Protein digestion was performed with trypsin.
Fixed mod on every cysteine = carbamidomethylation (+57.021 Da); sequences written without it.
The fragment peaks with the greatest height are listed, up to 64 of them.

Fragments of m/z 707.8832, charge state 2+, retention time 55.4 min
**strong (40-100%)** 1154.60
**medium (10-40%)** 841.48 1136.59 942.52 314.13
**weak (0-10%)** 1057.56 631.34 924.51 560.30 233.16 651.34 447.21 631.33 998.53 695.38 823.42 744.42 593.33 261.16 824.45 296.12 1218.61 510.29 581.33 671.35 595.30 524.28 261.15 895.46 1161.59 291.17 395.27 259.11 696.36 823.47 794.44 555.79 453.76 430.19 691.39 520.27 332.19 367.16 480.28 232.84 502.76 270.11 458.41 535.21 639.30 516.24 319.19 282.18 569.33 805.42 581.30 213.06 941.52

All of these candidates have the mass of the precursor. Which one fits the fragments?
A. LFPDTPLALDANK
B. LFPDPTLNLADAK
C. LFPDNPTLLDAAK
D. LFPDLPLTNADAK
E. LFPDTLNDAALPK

A, LFPDTPLALDANK.

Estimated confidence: 0.99
Annotation: 233.16 -> a2, 261.16 -> b2, 282.18 -> int. PLA, 314.13 -> int. PDT, 332.19 -> y3, 395.27 -> int. PLAL, 430.19 -> y4-NH3, 447.21 -> y4, 510.29 -> int. PLALD, 520.27 -> y10-H2O²⁺, 560.30 -> y5, 581.33 -> int. PLALDA, 595.30 -> int. PDTPLA, 631.34 -> y6, 651.34 -> y12²⁺, 671.35 -> b6, 744.42 -> y7, 823.47 -> y8-H2O, 824.45 -> y8-NH3, 841.48 -> y8, 924.51 -> y9-H2O, 942.52 -> y9, 1057.56 -> y10, 1136.59 -> b11-H2O, 1154.60 -> b11